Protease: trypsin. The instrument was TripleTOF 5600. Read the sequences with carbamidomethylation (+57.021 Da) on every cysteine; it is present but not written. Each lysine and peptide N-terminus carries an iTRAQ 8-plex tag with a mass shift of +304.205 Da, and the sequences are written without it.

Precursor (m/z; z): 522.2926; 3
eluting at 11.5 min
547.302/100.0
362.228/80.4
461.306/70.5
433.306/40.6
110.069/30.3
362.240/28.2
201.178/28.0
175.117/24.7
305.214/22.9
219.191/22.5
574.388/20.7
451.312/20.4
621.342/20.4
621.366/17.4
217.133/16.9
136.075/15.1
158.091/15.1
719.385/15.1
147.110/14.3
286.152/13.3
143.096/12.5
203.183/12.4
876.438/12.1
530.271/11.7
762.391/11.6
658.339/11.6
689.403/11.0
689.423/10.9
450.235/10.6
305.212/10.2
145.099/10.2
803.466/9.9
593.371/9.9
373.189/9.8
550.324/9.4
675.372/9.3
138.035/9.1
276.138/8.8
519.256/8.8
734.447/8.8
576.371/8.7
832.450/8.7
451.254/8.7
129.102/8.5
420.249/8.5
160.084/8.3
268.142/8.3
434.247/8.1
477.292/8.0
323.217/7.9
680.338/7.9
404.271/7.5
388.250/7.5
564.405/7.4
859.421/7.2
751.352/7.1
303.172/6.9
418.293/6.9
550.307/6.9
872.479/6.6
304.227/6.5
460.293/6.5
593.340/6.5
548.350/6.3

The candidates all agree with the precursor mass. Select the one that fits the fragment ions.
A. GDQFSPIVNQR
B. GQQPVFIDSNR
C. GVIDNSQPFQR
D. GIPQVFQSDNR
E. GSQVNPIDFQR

C, which is GVIDNSQPFQR.

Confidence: very strong, 99%
Marked peaks: 158.091 [y1-NH3], 175.117 [y1], 286.152 [y2-NH3], 303.172 [y2], 305.214 [tag ion], 362.228 [b1], 373.189 [y6-NH3++], 433.306 [a2], 461.306 [b2], 530.271 [y4-NH3], 547.302 [y4], 574.388 [b3], 658.339 [y5-NH3], 689.423 [b4], 762.391 [y6], 803.466 [b5], 859.421 [y7-NH3], 872.479 [b6-H2O], 876.438 [y7]